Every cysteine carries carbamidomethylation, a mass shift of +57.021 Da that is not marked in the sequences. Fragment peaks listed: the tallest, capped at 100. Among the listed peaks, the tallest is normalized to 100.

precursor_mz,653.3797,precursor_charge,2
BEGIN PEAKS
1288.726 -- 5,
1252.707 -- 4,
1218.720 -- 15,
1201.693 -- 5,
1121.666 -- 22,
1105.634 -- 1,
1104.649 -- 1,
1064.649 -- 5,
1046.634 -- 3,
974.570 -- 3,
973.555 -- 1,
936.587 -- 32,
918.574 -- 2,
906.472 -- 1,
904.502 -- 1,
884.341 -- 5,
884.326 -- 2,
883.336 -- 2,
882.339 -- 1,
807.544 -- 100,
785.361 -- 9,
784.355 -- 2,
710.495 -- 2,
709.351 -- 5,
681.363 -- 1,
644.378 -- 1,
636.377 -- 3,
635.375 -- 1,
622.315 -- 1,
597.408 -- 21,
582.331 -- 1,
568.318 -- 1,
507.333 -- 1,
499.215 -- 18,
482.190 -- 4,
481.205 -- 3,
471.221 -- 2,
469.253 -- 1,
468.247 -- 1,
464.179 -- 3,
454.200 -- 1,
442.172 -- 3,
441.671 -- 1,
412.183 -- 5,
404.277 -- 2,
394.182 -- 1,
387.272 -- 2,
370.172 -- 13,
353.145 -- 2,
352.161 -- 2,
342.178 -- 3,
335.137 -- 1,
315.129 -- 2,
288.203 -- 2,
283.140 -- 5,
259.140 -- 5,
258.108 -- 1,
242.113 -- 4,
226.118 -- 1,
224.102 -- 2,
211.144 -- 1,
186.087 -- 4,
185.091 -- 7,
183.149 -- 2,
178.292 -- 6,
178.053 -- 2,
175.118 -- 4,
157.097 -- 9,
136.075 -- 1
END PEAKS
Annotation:
157.097  a2
175.118  y1
183.149  int(PI-CO)
185.091  b2
186.087  int(GQ)
211.144  int(PI)
224.102  b3-H2O
242.113  b3
258.108  int(QE)
283.140  int(PGQ)
288.203  y2
315.129  int(GQE)
342.178  a4
352.161  b4-H2O
353.145  b4-NH3
370.172  b4
387.272  y3
404.277  y7²⁺
412.183  int(PGQE)
468.247  int(QEPI)
471.221  a5
481.205  b5-H2O
482.190  b5-NH3
499.215  b5
597.408  y5
622.315  int(PGQEPI)
644.378  precursor-H2O²⁺
709.351  b7
710.495  y6
807.544  y7
918.574  y8-H2O
936.587  y8
1046.634  y9-H2O
1064.649  y9
1104.649  y10-NH3
1121.666  y10
1201.693  y11-NH3
1218.720  y11
Match: SPGQEPIPIVLR (secure)
Calculated mass: 1304.7452 Da | Backbone bonds with an ion: 10 of 11 | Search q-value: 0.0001 | From protein: ARHGAP1 (ARHGAP1, A0A2X0SSA9) | Protein positions: 253-264 | Taxon: Mus musculus | Order taken from the database: P8-I9

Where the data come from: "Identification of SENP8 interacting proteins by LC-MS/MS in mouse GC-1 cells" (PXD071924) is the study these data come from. The sample derives from Mus musculus. Digestion of the proteins employed trypsin. The peptides were measured on Orbitrap Fusion Lumos. Peaks come from MaxQuant's processed lists, in which most multiply charged fragments are given as 1+.